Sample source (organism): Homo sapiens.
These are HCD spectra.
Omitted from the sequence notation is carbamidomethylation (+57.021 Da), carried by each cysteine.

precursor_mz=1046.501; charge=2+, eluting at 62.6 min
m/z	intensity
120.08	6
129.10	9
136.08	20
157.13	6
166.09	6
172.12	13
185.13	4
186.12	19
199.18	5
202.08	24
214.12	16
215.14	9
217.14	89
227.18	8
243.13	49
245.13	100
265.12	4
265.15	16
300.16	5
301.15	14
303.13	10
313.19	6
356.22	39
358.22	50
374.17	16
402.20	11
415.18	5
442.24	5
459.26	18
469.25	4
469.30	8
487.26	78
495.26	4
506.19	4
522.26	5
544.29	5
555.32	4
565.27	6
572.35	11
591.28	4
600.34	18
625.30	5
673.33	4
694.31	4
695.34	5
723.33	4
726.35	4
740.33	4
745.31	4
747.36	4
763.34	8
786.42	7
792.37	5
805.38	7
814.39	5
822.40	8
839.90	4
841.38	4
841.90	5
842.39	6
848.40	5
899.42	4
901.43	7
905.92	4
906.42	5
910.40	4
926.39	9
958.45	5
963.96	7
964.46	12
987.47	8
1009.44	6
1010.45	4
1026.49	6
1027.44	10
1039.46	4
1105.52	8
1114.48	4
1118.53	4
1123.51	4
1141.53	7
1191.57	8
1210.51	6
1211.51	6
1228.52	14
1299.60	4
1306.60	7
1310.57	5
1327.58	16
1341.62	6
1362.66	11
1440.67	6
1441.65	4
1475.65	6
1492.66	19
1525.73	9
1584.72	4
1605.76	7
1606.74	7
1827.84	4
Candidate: MILELGEDGFKEYTSNVF (99%)
Chemical formula: C95H142N20O31S; Monoisotopic mass: 2090.9871 Da; Matched intensity: 72%; Bond coverage: 12 of 17
Assigned peaks: y(1) = 166.09, y(2) = 265.15, y(8) = 987.47, y(10) = 1191.57, y(11) = 1306.60, y(13) = 1492.66, y(14) = 1605.76, b(2) = 245.13, b(3) = 358.22, b(4) = 487.26, b(5) = 600.34, b(7) = 786.42, b(8) = 901.43, b(9) = 958.45, b(10) = 1105.52, b(12) = 1362.66, b(13) = 1525.73, b(16) = 1827.84, b(17)^2+ = 963.96, y(7)-H2O = 841.38, y(13)-NH3 = 1475.65, b(4)-H2O = 469.25, b(12)-NH3^2+ = 673.33, b(14)-NH3^2+ = 805.38, b(15)-H2O^2+ = 848.40, b(16)-NH3^2+ = 905.92, a(2) = 217.14, a(4) = 459.26, a(5) = 572.35, internal NV-CO = 186.12, internal IL-CO = 199.18, internal SN = 202.08, internal NV = 214.12, internal LE-CO = 215.14, internal IL = 227.18, internal LE = 243.13, internal YT = 265.12, internal ELG = 300.16, internal SNV = 301.15, internal TSN = 303.13, internal ILE = 356.22, internal TSNV = 402.20, internal LGED = 415.18, internal ILEL = 469.30, internal KEYT = 522.26, F immonium = 120.08, Y immonium = 136.08, b(16)-NH3^2+ iso1 = 906.42, b(17)^2+ iso1 = 964.46